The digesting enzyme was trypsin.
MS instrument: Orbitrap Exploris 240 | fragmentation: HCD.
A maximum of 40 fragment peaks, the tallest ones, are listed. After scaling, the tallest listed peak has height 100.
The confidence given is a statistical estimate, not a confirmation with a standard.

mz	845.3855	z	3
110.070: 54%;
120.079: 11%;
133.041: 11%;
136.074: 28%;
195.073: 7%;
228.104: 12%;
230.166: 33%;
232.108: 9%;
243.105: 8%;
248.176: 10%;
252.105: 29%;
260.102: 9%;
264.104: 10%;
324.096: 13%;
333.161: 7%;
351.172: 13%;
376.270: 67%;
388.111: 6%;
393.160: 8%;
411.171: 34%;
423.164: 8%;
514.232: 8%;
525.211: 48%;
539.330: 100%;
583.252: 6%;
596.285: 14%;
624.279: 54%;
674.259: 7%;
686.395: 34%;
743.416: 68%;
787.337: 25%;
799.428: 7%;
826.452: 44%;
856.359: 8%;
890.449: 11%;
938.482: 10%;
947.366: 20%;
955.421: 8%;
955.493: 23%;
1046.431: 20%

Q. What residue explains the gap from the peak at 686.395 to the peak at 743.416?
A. The gap equals 57.021 and corresponds to glycine (G), which has a residue mass of 57.021.

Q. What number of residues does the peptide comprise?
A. 18 residues.

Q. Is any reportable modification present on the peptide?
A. Yes, it has carbamidomethylation on C7, oxidation on M14 and a TMT 6/10/11-plex tag on K18.

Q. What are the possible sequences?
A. SWHNVYC[+57.0215]VINNQEM[+15.9949]GFYK[+229.1629]
Estimated probability: 0.99

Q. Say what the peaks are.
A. imm H at 110.070, imm F at 120.079, imm C(cam) at 133.041, imm Y at 136.074, whole tag at 230.166, internal C[+57.0215]V-CO at 232.108, internal NQ at 243.105, internal HN at 252.105, internal C[+57.0215]V at 260.102, internal YC[+57.0215] at 324.096, internal HNV at 351.172, y(1) at 376.270, b(3)-H2O at 393.160, b(3) at 411.171, internal VYC[+57.0215] at 423.164, internal HNVY at 514.232, b(4) at 525.211, y(2) at 539.330, a(5) at 596.285, b(5) at 624.279, y(3) at 686.395, y(4) at 743.416, b(6) at 787.337, y(5)-CH4SO at 826.452, y(5) at 890.449, b(7) at 947.366, y(6)-CH4SO at 955.493, b(8) at 1046.431

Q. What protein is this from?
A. Spectrin beta chain, non-erythrocytic 1 (Sptbn1, Q62261), residues 2220 to 2237.

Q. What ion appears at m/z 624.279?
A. m/z 624.279 is identified as b(5), representing the first 5 residues (SWHNV), charge 1+.

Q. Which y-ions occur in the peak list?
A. y1, y2, y3, y4 and y5.